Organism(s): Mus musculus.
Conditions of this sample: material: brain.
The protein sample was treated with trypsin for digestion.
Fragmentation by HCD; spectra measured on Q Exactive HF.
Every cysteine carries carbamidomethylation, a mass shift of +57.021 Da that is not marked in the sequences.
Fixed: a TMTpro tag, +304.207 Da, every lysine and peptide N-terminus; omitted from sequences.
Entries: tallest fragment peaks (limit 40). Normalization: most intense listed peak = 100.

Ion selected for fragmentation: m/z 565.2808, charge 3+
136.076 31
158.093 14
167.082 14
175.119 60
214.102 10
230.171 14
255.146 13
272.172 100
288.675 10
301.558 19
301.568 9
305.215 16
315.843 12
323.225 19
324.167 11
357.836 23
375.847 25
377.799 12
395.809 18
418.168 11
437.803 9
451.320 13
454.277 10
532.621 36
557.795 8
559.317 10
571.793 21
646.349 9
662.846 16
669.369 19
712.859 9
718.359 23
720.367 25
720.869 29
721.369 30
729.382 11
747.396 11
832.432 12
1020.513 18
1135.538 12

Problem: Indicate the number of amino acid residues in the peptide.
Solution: Length: 11 residues.

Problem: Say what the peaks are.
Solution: 175.119: y1; 272.172: y2; 288.675: b2^2; 571.793: b7^2; 158.093: y1-NH3; 255.146: y2-NH3; 454.277: y4-H3PO4; 669.369: y6-H3PO4; 832.432: y7-H3PO4; 1020.513: y9-H3PO4; 1135.538: y10-H3PO4; 559.317: b2-NH3; 646.349: b3-NH3; 747.396: b4-NH3; 662.846: b9-H3PO4^2; 532.621: precursor-H3PO4^3; 136.076: Imm-Y; 305.215: whole tag

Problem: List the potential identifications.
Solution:
1) RDSTYSQLS[+79.9663]PR [99%]

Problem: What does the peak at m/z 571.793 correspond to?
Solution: m/z 571.793 is labelled b7^2, which refers to the first 7 residues (RDSTYSQ), charge 2+.

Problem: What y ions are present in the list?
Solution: y1 and y2.